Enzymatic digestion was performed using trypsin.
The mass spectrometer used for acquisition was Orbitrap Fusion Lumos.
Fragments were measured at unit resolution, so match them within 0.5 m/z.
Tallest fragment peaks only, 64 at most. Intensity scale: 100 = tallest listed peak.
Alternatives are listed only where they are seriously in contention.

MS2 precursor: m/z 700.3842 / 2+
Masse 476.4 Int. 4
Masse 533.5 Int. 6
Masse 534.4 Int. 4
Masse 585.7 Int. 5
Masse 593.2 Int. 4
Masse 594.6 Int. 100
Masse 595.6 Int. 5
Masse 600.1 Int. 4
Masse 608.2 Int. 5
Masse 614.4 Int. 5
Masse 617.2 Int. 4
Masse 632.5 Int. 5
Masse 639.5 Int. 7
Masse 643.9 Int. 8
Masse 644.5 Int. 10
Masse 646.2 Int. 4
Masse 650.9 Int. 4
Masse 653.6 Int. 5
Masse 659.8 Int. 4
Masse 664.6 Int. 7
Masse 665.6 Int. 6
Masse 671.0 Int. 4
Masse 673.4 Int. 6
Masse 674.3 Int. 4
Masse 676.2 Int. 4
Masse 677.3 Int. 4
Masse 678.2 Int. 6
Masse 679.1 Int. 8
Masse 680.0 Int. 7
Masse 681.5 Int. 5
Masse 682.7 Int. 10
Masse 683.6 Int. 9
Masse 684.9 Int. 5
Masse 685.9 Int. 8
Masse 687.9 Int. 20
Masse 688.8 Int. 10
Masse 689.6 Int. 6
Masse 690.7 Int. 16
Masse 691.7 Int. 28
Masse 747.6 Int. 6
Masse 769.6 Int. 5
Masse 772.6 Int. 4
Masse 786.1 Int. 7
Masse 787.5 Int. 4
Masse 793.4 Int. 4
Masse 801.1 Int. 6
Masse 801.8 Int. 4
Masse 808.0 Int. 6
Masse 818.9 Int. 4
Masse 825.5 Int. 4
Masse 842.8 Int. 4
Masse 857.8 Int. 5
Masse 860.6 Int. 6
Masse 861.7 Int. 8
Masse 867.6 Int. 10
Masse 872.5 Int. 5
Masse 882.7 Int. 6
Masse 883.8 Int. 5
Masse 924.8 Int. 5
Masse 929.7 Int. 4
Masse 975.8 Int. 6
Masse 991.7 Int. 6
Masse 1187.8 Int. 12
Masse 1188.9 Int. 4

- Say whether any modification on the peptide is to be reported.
  No, nothing to report.

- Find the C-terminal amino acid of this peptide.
  Lysine (K)

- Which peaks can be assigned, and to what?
  476.4 y4, 533.5 y5, 594.6 y11++, 632.5 y6, 653.6 b6, 691.7 parent-H2O++, 747.6 y7, 860.6 y8, 867.6 b8, 924.8 b9, 991.7 y9, 1187.8 y11, 1188.9 y11 13C

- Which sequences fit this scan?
  VLPVMIDVGTNNK (0.99)

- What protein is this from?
  Malic enzyme (SELMODRAFT_176472, D8S353), residues 230 to 242 (not unique: other genes encoding it, 1).

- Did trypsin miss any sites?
  No, none.

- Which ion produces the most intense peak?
  The ion y11++ accounts for m/z 594.6: the last 11 residues (PVMIDVGTNNK), charge 2+.

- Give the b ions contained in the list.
  b6, b8 and b9.